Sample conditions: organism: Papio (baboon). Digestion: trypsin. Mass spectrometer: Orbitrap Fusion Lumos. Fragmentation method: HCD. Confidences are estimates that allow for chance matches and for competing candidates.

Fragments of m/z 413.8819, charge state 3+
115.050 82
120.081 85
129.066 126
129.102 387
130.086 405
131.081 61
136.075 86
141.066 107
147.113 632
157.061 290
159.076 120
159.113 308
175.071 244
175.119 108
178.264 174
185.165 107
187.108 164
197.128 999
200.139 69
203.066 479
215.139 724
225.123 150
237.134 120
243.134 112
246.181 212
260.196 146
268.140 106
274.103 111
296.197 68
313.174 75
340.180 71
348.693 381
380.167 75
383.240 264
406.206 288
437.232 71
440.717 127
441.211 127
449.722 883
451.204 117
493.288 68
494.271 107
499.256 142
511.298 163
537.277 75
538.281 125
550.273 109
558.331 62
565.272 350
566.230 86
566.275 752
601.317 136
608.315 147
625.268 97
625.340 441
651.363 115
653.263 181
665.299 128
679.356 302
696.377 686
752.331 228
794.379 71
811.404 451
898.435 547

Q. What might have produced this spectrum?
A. ELVSDANQHVK - 0.99

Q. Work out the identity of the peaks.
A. 449.72 -> y8++ | 215.14 -> a2 | 696.38 -> y6 | 147.11 -> y1 | 898.44 -> y8 | 203.07 -> internal SD | 811.40 -> y7 | 625.34 -> y5 | 130.09 -> y1-NH3 | 129.10 -> y1-H2O | 348.69 -> y6++ | 159.11 -> internal VS-CO | 679.36 -> y6-NH3 | 406.21 -> y7++ | 383.24 -> y3 | 175.07 -> internal SD-CO | 246.18 -> y2 | 187.11 -> internal VS | 511.30 -> y4 | 225.12 -> b2-H2O | 608.32 -> y5-NH3 | 499.26 -> y9++ | 441.21 -> y8-NH3++ | 440.72 -> y8-H2O++ | 237.13 -> internal HV | 451.20 -> internal ANQH | 243.13 -> b2 | 274.10 -> internal SDA | 494.27 -> y4-NH3 | 313.17 -> y5++ | 380.17 -> internal NQH | 340.18 -> y6-NH3++ | 794.38 -> y7-NH3 | 493.29 -> y4-H2O